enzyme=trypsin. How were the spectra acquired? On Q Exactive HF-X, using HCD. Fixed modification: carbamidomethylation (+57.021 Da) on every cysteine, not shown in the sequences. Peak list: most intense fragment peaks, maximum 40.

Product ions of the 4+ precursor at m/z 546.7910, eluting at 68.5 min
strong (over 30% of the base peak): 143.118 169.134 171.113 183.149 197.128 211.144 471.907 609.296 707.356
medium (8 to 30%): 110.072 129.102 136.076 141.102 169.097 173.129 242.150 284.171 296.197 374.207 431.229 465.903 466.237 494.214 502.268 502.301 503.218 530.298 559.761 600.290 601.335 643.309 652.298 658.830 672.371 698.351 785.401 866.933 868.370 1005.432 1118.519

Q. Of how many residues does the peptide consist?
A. The peptide has 20 residues.

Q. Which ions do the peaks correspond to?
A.
m/z 284.17: y2
m/z 652.30: y5
m/z 868.37: y7
m/z 1005.43: y8
m/z 503.22: y8^2+
m/z 1118.52: y9
m/z 559.76: y9^2+
m/z 609.30: y10^2+
m/z 658.83: y11^2+
m/z 707.36: y12^2+
m/z 471.91: y12^3+
m/z 785.40: y14^2+
m/z 866.93: y15^2+
m/z 171.11: b2
m/z 242.15: b3
m/z 672.37: b7
m/z 129.10: y1-18
m/z 494.21: y8-18^2+
m/z 600.29: y10-18^2+
m/z 698.35: y12-18^2+
m/z 143.12: a2
m/z 141.10: int(AP-28)
m/z 169.10: int(AP)
m/z 169.13: int(VP-28)
m/z 183.15: int(PL-28)
m/z 197.13: int(VP)
m/z 211.14: int(PL)
m/z 296.20: int(VPV)
m/z 374.21: int(PLY)
m/z 431.23: int(PLYG)
m/z 530.30: int(PLYGV)
m/z 110.07: Imm-H
m/z 136.08: Imm-Y

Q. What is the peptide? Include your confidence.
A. AVAPLYGVPVVLHTDHCAHK
How sure: firm

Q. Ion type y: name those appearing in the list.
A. y2, y5, y7, y8, y9, y10, y11, y12, y14 and y15.

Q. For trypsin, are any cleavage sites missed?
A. No site was missed.

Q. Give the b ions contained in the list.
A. b2, b3 and b7.